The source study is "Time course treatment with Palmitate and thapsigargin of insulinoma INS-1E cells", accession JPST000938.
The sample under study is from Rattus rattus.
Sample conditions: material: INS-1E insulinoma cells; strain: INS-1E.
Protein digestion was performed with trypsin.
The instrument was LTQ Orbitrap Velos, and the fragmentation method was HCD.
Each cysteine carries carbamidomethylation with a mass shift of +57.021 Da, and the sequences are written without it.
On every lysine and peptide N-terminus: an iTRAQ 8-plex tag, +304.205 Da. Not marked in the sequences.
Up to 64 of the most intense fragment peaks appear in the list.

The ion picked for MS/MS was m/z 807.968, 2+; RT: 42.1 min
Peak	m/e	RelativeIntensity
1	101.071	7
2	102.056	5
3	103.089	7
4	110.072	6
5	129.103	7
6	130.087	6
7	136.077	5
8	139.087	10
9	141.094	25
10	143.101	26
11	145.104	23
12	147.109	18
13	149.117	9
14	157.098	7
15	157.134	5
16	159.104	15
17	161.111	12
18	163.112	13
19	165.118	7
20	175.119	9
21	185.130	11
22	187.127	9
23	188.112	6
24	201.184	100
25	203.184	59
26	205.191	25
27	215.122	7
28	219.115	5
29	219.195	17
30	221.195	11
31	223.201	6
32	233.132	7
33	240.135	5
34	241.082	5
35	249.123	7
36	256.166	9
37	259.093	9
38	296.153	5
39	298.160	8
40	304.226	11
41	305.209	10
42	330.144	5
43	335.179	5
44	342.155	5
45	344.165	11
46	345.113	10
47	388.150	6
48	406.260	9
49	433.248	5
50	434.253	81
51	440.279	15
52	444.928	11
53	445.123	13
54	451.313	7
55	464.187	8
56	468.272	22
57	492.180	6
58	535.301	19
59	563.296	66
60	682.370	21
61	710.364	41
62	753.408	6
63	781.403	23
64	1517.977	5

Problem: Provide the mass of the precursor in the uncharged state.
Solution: The calculation (m/z − 1.00728) × 2 returns 1613.921 Da.

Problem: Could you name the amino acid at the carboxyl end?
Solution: Lysine [K].

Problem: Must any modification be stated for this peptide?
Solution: No, nothing to report.

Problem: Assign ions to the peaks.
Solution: y1 +K at 451.313 | b1 +E at 434.253 | b2 +E at 563.296 | b3 +F at 710.364 | b4 +A at 781.403 | a1 at 406.260 | a2 at 535.301 | a3 at 682.370 | a4 at 753.408 | internal-ALA at 256.166 | imm Q at 101.071 | imm E at 102.056 | cleaved tag at 305.209

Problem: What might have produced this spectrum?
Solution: EEFALAAQK (near certain)

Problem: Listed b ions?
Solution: b1, b2, b3 and b4.

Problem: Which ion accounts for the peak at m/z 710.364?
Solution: At m/z 710.364: b3, corresponding to the first 3 residues (EEF), charge 1+.

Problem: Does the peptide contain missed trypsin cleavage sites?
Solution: No missed sites.